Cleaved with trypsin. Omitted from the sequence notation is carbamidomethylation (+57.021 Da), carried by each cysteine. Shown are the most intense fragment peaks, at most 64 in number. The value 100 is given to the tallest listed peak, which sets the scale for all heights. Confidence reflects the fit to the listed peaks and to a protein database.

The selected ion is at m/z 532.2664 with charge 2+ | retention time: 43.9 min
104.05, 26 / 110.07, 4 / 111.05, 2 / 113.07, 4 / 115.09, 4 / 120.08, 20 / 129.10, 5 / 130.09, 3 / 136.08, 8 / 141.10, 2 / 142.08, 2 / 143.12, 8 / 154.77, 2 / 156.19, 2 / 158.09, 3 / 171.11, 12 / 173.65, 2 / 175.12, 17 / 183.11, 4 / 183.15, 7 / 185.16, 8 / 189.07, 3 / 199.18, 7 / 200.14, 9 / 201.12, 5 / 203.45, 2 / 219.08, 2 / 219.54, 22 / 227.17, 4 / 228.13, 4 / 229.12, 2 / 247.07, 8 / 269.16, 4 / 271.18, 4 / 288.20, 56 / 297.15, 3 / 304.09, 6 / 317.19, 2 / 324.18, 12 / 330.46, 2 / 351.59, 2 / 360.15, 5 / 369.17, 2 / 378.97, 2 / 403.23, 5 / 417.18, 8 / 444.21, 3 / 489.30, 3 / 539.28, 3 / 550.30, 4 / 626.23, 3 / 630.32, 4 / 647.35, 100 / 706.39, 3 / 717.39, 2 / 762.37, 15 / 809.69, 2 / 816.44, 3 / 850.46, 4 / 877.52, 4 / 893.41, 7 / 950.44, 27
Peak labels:
ion	m/z
y1	175.12
y2	288.20
y3	403.23
y4	550.30
y5	647.35
y5^2	324.18
y6	762.37
y7	893.41
y8	950.44
b2	171.11
b4	417.18
y1-17	158.09
y2-17	271.18
y5-17	630.32
a2	143.12
GM internal	189.07
DL-28 internal	201.12
MD-28 internal	219.08
DL internal	229.12
MD internal	247.07
GMD internal	304.09
DPF internal	360.15
immonium M	104.05
immonium F	120.08
First choice: LGMDPFDLR (99%)
Monoisotopic mass: 1062.5168 Da
Mass error: +1.3 ppm
Matched intensity: 70%
Bond coverage: 8 of 8
Stretches of unproven order: none